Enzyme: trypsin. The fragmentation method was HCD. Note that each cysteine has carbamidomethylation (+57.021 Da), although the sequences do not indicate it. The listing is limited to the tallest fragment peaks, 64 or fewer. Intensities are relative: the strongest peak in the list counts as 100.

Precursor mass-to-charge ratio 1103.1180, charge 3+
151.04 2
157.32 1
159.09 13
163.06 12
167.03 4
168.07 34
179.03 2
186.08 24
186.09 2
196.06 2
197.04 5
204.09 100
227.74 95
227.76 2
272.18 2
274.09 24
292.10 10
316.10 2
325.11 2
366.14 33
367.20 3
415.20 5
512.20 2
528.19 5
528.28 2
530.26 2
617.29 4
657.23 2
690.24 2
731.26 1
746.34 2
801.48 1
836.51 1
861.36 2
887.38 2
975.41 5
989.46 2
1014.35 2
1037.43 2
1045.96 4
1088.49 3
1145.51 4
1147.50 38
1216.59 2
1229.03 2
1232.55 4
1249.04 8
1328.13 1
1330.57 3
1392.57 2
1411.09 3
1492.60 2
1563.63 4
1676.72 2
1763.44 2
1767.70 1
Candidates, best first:
- LDWLGNCSGLNDESYGYK with an N-glycan of about 1216 Da, composition not settled	fairly high
Measured neutral mass: 3306.332 Da
Marked peaks: imm. W 159.09, oxonium HexNAc-2H2O 168.07, oxonium HexNAc-H2O 186.08, oxonium HexNAc 204.09, oxonium HexHexNAc 366.14, y3 367.20, b3 415.20, oxonium Hex2HexNAc 528.19, b4 528.28, y4 530.26, y5 617.29, y6 746.34, y7 861.36, y8 975.41, Y0^2 1045.96, y9 1088.49, y10 1145.51, Y1^2 1147.50, y11 1232.55, Y2^2 1249.04, y12 1392.57, Y4^2 1411.09, y14 1563.63, y15 1676.72